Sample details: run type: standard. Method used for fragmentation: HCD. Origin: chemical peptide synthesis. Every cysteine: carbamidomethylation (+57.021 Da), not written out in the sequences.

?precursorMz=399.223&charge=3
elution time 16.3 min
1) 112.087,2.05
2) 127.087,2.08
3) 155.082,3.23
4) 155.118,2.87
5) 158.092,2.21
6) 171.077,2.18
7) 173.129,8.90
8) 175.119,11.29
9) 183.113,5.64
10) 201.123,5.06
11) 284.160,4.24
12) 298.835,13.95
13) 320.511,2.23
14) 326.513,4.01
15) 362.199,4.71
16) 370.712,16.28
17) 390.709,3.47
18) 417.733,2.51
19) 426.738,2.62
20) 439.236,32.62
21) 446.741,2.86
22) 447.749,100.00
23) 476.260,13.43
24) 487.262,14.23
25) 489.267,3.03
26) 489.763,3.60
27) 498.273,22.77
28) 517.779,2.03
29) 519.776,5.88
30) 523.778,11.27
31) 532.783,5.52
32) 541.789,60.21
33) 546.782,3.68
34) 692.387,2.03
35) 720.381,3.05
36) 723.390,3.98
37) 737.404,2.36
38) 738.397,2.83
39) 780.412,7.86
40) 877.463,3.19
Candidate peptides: {"LSTPGPRPSGAR": "confident, 99%"}
Calculated mass: 1194.6469 Da
Share of listed intensity explained: 84%
Cleavages seen: 6 of 11
Order not fixed by the main ion series: P4-G5, P6-R7, P8-A11
Peak annotations:
112.09  Imm-R-NH3
127.09  int PG-CO
155.08  int PG
158.09  y(1)-NH3
173.13  a(2)
175.12  y(1)
183.11  b(2)-H2O
201.12  b(2)
284.16  b(3)-H2O
298.84  y(9) 3+
362.20  y(7)-NH3 2+
370.71  y(7) 2+
390.71  y(8)-NH3 2+
439.24  y(9)-NH3 2+
447.75  y(9) 2+
487.26  y(5)
489.27  y(10)-H2O 2+
489.76  y(10)-NH3 2+
498.27  y(10) 2+
532.78  y(11)-H2O 2+
541.79  y(11) 2+
723.39  y(7)-NH3
780.41  y(8)-NH3
877.46  y(9)-NH3